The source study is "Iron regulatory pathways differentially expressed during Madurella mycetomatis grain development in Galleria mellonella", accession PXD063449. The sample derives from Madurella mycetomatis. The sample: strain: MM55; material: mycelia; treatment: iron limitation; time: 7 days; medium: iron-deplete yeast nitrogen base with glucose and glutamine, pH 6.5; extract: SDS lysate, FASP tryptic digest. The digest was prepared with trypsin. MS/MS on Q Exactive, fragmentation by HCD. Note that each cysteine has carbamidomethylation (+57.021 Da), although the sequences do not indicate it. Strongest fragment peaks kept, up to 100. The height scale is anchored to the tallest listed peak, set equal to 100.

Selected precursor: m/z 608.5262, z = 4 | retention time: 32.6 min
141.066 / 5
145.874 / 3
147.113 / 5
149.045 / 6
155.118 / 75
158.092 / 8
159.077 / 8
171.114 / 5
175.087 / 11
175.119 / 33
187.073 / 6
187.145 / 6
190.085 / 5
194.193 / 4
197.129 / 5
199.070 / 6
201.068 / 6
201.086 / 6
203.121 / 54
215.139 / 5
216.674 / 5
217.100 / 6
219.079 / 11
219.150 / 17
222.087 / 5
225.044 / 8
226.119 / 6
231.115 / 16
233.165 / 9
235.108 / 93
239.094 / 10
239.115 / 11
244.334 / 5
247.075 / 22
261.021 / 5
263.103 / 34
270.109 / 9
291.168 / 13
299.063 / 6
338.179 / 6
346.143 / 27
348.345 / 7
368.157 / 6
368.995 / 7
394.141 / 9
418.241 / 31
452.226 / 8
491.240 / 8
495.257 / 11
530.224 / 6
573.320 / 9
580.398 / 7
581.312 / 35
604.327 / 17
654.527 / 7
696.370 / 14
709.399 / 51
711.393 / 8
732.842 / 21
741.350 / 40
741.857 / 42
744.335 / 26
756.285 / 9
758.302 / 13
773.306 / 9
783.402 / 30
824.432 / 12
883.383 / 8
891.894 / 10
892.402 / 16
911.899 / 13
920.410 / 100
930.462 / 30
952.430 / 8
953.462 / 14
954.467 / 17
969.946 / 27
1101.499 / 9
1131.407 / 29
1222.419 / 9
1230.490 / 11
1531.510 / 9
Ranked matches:
* VMDFVGGEDQRDEEDKYSGVR 0.99
Modifications: none
Molecular formula: C101H155N29O39S
Error: -0.0 ppm
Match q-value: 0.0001
Protein match: PAB1-binding protein 1 (MMYC01_207936, A0A175W4R5)
Position in protein: 279-299
Protein's organism: Madurella mycetomatis
Order taken from the database: V1-M2, G7-D9, Q10-E13, S18-V20
Ion assignments:
158.092: y1-NH3
175.119: y1
203.121: a2
231.115: b2
346.143: b3
394.141: int(MDF)
418.241: y4
530.224: int(RDEE)
581.312: y5
709.399: y6
732.842: y12-NH3^2
741.350: y12^2
741.857: y12^2+i
824.432: y7
883.383: y15-NH3^2
891.894: y15^2
892.402: y15^2+i
911.899: y16-NH3^2
920.410: y16^2
953.462: y8
954.467: y8+i
969.946: y17^2